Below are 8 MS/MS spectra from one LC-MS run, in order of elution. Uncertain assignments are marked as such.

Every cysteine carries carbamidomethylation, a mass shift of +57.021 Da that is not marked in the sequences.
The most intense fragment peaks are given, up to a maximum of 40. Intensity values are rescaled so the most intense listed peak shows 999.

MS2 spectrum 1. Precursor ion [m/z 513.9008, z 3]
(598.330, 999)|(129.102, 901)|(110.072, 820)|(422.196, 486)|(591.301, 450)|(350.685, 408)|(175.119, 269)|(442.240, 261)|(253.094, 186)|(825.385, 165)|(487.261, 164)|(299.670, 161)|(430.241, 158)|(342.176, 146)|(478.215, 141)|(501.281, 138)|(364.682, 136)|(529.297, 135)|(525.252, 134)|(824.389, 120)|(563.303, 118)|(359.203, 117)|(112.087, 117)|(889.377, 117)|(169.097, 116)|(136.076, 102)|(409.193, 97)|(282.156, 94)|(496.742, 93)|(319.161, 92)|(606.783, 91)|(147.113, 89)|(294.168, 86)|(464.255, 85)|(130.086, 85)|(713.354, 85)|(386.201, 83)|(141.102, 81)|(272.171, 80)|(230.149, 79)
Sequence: RHDS(+79.97)LHDPAAPSR selected as M+1
Posterior probability: 90%
Modifications: phosphorylation on S4 | Share of listed intensity explained: 58% | Neutral mass: 1538.681 Da (M+1 peak)
Peaks accounted for:
imm H	110.07
imm R-NH3	112.09
PA-CO internal	141.10
PA internal	169.10
y1	175.12
HD internal	253.09
b2	294.17
y6²⁺	299.67
y3-NH3	342.18
y3	359.20
b6-H3PO4²⁺	364.68
b3	409.19
b7-H3PO4²⁺	422.20
y4	430.24
b4-H3PO4	478.22
y5	501.28
b5-H3PO4	591.30
y6	598.33
y7	713.35

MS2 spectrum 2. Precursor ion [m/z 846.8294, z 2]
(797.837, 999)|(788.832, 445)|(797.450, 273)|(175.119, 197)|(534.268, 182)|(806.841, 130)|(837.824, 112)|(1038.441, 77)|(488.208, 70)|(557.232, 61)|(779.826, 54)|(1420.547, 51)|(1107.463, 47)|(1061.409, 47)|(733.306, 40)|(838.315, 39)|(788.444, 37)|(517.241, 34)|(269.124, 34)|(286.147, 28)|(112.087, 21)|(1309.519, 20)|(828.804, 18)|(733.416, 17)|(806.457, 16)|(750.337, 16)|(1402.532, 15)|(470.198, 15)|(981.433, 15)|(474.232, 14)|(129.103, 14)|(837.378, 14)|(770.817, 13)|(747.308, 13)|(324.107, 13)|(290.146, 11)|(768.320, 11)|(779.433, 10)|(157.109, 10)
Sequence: ERSDS(+79.97)GGSSSEPFDR
Posterior probability: 98%
Modifications: phosphorylation on S5 | Precursor mass error: +1.1 ppm | Share of listed intensity explained: 66% | Neutral mass: 1691.644 Da
Peaks accounted for:
imm R-NH3	112.09
y1-H2O	157.11
y1	175.12
b2-NH3	269.12
b2	286.15
y2	290.15
b4-H2O	470.20
b4	488.21
y4-NH3	517.24
y4	534.27
b5-H3PO4	557.23
y6-NH3	733.31
y6	750.34
precursor-H3PO4²⁺	797.84
y7	837.38
precursor-H2O²⁺	837.82
precursor-NH3²⁺	838.32
y9	981.43
y10	1038.44
b11-H3PO4	1061.41
y11-H3PO4	1107.46
y13-H3PO4	1309.52
b14-H3PO4	1420.55

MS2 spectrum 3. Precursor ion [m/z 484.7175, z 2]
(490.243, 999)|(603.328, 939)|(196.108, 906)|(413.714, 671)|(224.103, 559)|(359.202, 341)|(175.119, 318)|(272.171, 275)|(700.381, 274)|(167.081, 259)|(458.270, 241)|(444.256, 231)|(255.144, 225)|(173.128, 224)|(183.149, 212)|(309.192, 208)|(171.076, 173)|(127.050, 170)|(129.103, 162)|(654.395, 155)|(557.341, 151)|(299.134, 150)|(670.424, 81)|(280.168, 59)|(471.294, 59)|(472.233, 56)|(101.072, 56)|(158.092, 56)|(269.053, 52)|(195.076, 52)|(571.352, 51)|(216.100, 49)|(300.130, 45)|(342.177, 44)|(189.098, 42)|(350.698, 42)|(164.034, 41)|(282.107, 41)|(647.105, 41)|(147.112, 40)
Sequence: TS(+79.97)PIMSPR
Posterior probability: 85%
Also possible: T(+79.97)SPIMSPR [10%]
Modifications: phosphorylation on S2 | Precursor mass error: +0.6 ppm | Share of listed intensity explained: 43% | Neutral mass: 967.420 Da
Peaks accounted for, taking the likeliest candidate:
y1-NH3	158.09
b2-H3PO4	171.08
y1	175.12
y2-NH3	255.14
b2	269.05
y2	272.17
y3-NH3	342.18
y3	359.20
y4-H2O	472.23
y4	490.24
y5	603.33
y6	700.38
Apparently also in the isolation window: GGGQIIPTAR (2+), giving b4 300.13, y4 444.26, y5 557.34, y6 670.42

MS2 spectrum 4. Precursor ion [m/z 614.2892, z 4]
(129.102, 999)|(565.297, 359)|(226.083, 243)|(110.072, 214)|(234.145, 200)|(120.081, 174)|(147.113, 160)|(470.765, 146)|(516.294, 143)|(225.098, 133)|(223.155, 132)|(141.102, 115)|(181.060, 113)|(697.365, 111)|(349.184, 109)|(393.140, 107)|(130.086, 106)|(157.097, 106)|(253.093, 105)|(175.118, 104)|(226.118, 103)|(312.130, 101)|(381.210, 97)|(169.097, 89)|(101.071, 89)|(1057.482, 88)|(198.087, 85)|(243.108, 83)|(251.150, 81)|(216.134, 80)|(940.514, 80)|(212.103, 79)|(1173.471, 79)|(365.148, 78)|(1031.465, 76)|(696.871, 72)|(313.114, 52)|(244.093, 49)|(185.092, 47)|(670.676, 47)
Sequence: QNSPAGNKENIKPNETS(+79.97)PSFSK
Posterior probability: 70%
Also possible: QNSPAGNKENIKPNET(+79.97)SPSFSK [15%]; something unlisted [15%]
Neutral mass: 2453.128 Da
Peaks accounted for, taking the likeliest candidate:
a1	101.07
imm F	120.08
y1-H2O	129.10
y1-NH3	130.09
y1	147.11
y2-H2O	216.13
b2-H2O	225.10
b2-NH3	226.08
PAG internal	226.12
y2	234.15
b2	243.11
b3-H2O	312.13
b3-NH3	313.11
y3	381.21
y5	565.30
y10	1173.47

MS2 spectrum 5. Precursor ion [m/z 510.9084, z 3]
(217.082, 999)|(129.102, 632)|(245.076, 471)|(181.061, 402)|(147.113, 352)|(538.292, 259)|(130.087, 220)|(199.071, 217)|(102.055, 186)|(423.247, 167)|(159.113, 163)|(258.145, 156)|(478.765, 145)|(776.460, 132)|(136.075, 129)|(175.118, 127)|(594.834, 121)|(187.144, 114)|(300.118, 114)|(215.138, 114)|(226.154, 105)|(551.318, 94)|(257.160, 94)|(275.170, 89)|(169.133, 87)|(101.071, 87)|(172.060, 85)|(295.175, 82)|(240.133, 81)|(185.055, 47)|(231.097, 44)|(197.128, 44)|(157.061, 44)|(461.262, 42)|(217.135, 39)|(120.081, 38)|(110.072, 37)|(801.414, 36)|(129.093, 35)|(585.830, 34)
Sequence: DELTES(+79.97)PKYIQK
Posterior probability: 98%
Modifications: phosphorylation on S6 | Precursor mass error: +1.2 ppm | Share of listed intensity explained: 71% | Neutral mass: 1529.703 Da
Peaks accounted for:
imm Q	101.07
imm E	102.06
y1-H2O	129.10
y1-NH3	130.09
imm Y	136.08
y1	147.11
LT-CO internal	187.14
LT-H2O internal	197.13
LT internal	215.14
a2	217.08
PK internal	226.15
TE internal	231.10
b2	245.08
y2-H2O	257.16
y2-NH3	258.15
y2	275.17
y7-H3PO4²⁺	423.25
y9-H3PO4²⁺	538.29
y4	551.32
y10-H3PO4²⁺	594.83
y6	776.46

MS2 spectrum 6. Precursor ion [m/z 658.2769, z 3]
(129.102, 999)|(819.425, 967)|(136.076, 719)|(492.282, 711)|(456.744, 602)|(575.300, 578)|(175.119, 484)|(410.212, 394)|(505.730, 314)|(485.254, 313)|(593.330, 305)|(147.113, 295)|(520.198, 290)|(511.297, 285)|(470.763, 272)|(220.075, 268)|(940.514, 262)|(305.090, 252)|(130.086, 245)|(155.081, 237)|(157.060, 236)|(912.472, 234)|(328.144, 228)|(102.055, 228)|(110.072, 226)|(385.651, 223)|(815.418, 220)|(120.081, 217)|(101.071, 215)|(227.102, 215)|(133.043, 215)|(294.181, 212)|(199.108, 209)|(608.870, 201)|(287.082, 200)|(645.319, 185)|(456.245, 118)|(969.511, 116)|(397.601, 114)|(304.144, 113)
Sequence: RM(+15.99)S(+79.97)M(+15.99)YSQGTPETPTFK
Posterior probability: 70%
Also possible: RM(+15.99)SM(+15.99)YS(+79.97)QGTPETPTFK [25%]
Neutral mass: 1971.809 Da
Peaks accounted for, taking the likeliest candidate:
imm Q	101.07
imm E	102.06
imm F	120.08
y1-H2O	129.10
y1-NH3	130.09
imm Y	136.08
y1	147.11
y2	294.18
b2	304.14
b6-H3PO4²⁺	385.65
y7²⁺	410.21
y4	492.28
b4-H3PO4	520.20
y5	593.33
y7	819.43

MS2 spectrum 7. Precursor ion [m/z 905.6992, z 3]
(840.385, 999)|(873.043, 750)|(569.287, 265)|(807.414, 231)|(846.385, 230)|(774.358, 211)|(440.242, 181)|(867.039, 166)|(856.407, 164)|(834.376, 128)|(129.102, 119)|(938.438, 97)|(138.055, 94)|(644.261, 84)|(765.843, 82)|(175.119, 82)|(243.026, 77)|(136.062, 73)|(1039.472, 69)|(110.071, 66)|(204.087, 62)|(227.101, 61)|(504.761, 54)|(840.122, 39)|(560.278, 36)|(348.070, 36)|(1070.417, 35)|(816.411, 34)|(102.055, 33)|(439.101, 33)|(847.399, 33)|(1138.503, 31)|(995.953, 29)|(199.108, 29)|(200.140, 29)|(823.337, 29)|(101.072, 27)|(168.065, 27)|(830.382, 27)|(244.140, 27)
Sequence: SRS(+79.97)ESDLSQPES(+79.97)DEEGYALSGRR
Posterior probability: 65%
Also possible: S(+79.97)RSESDLSQPES(+79.97)DEEGYALSGRR [10%]; SRSES(+79.97)DLSQPES(+79.97)DEEGYALSGRR [10%]; something unlisted [15%]
Neutral mass: 2714.076 Da
Peaks accounted for, taking the likeliest candidate:
imm Q	101.07
imm E	102.06
y1	175.12
b2	244.14
y8²⁺	440.24
y9²⁺	504.76
y10-H2O²⁺	560.28
y10²⁺	569.29
b6-H3PO4	644.26
y14-H3PO4²⁺	774.36
y14²⁺	823.34
precursor-H3PO4³⁺	873.04
y17-H3PO4²⁺	938.44
y18-H3PO4²⁺	995.95
y19-H3PO4²⁺	1039.47
b9	1070.42

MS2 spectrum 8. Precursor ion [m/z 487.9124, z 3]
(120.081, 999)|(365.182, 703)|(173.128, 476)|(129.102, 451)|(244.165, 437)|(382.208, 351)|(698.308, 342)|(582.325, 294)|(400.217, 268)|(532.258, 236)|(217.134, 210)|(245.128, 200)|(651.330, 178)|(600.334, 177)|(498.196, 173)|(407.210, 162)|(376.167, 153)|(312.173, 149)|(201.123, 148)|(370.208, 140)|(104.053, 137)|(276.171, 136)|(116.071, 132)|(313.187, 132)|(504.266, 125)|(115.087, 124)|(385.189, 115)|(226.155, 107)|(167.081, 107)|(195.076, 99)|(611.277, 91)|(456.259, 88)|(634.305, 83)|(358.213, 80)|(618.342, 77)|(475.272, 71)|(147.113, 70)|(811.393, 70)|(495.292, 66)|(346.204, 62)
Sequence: FKMPFLSISS(+79.97)PK
Posterior probability: 95%
Modifications: phosphorylation on S10 | Precursor mass error: +1.0 ppm | Share of listed intensity explained: 66% | Neutral mass: 1460.715 Da
Peaks accounted for:
imm M	104.05
imm F	120.08
y1-H2O	129.10
y1	147.11
LS-CO internal	173.13
LS internal	201.12
PF-CO internal	217.13
y2-H2O	226.16
y2	244.17
PF internal	245.13
b2	276.17
y3-H3PO4	313.19
PFL internal	358.21
MPF internal	376.17
y4-H3PO4	400.22
b3	407.21
y4	498.20
b4	504.27
y6-H3PO4	600.33
y5	611.28
b5-NH3	634.31
b5	651.33
y6	698.31
y7	811.39

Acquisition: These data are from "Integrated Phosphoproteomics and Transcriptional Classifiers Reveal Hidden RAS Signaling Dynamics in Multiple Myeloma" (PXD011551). Sample species: Homo sapiens. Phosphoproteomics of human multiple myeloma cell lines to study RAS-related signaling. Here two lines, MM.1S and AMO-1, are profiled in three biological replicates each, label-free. Sample conditions: health: multiple myeloma; strain: AMO-1; extract: phosphopeptide enrichment (Fe3+-IMAC). enzyme=trypsin. MS/MS on Q Exactive Plus, fragmentation by HCD.